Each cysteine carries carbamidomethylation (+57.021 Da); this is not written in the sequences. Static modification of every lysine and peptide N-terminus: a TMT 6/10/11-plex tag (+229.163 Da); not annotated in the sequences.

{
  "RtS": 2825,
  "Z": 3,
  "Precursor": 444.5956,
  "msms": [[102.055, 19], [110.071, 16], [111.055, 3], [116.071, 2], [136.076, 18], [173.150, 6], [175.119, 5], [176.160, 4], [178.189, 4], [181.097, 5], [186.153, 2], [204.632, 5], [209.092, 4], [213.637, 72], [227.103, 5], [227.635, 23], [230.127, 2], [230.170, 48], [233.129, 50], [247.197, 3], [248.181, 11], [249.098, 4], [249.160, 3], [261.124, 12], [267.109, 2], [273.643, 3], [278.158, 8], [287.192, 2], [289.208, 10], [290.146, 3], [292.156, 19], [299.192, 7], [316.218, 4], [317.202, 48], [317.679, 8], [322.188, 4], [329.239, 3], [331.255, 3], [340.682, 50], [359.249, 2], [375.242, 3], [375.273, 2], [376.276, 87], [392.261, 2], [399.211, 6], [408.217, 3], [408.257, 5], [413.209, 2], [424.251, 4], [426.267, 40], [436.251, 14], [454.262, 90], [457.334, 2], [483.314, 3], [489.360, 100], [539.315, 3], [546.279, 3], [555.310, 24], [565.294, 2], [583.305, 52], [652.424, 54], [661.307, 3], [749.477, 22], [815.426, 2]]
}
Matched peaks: 376.276 y1 +K, 489.360 y2 +L, 652.424 y3 +Y, 749.477 y4 +P, 375.242 y4^2+, 317.202 b1 +S, 454.262 b2 +H, 227.635 b2^2+, 583.305 b3 +E, 292.156 b3^2+, 340.682 b4^2+ +P, 359.249 y1-17, 436.251 b2-18, 565.294 b3-18, 413.209 b5-18^2+, 289.208 a1, 426.267 a2, 555.310 a3, 209.092 internal-EP-18, 227.103 internal-EP, 233.129 internal-PY-28, 249.098 internal-HE-18, 261.124 internal-PY, 267.109 internal-HE, 102.055 immonium E, 110.071 immonium H, 136.076 immonium Y, 230.170 whole tag
Sequences that fit:
1) SHEPYLK [0.99]
Modifications: only the fixed ones
Formula: C56[13C]8H100N12[15N]2O16
Calculated monoisotopic mass: 1330.7651 Da
Backbone bonds with an ion: 6 of 6
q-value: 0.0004
Protein: Hormone-sensitive lipase (LIPE, Q05469)
Organism: Homo sapiens
Order not shown by the fragments: none

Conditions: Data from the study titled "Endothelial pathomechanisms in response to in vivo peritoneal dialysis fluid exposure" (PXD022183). The sample originates from Homo sapiens. The study examines how exposure to conventional glucose-based peritoneal dialysis fluid changes the proteome of peritoneal vascular endothelium. Omental arterioles were micro-dissected from biopsies of children on peritoneal dialysis and of age-matched controls with normal renal function, then compared by TMT multiplexed proteomics; a parallel in vitro endothelial cell model tested dialysis fluid with and without alanyl-glutamine. The protease used was trypsin. Spectra were acquired by HCD fragmentation; the instrument was Q Exactive.